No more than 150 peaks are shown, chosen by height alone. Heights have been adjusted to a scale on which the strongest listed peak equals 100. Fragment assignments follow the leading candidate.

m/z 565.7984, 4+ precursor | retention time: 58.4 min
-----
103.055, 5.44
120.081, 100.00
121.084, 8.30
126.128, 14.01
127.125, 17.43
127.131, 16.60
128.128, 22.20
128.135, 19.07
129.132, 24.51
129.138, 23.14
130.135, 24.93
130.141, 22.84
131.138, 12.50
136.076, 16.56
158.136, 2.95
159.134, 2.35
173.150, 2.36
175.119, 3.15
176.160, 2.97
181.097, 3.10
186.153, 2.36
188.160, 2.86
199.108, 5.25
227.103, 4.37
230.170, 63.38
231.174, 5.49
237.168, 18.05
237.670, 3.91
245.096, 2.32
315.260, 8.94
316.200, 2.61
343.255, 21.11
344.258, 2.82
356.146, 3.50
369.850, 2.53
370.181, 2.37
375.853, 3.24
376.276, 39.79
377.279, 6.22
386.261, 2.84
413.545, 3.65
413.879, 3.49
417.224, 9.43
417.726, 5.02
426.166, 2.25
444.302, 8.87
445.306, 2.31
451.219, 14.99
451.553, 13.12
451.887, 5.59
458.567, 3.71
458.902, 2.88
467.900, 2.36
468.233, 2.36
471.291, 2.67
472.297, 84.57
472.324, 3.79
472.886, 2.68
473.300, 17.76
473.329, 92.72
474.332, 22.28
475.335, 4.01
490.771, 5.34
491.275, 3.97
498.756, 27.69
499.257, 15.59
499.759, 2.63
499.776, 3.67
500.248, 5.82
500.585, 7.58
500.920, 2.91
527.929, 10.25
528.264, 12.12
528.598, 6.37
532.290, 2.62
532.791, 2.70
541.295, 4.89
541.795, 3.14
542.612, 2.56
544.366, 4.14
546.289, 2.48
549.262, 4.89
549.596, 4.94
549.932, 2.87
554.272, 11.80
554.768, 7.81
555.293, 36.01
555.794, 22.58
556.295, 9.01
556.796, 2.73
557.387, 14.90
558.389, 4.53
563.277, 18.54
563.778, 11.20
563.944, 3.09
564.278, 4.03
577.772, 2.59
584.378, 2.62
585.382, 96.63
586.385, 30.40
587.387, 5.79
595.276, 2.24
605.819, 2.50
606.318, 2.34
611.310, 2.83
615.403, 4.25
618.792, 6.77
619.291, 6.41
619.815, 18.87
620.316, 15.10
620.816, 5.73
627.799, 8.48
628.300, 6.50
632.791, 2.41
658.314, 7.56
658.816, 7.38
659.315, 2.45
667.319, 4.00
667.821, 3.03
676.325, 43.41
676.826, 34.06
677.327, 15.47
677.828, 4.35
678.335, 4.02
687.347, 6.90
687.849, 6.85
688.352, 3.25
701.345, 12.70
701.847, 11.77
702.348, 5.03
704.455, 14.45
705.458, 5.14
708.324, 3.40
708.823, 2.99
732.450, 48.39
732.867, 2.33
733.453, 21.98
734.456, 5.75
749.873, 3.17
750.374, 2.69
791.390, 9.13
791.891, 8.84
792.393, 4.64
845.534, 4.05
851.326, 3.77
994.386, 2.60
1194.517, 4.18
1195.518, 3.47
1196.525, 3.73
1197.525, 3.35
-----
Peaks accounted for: none
Peptide matches: unassigned
Precursor neutral mass: 2259.164 Da

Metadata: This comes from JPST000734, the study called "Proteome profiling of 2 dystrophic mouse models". Derived from Mus musculus. Recorded for this sample: strain: C57BL/6 background; material: tibialis anterior muscle; health: mixed: healthy and Duchenne muscular dystrophy models; time: 16 weeks of age; multiplexed genotypes: wild type, mdx, mdx52 (3 mice each); fraction: IEF fraction 34. Protein cleavage by trypsin. Run on Q Exactive, fragmented with HCD.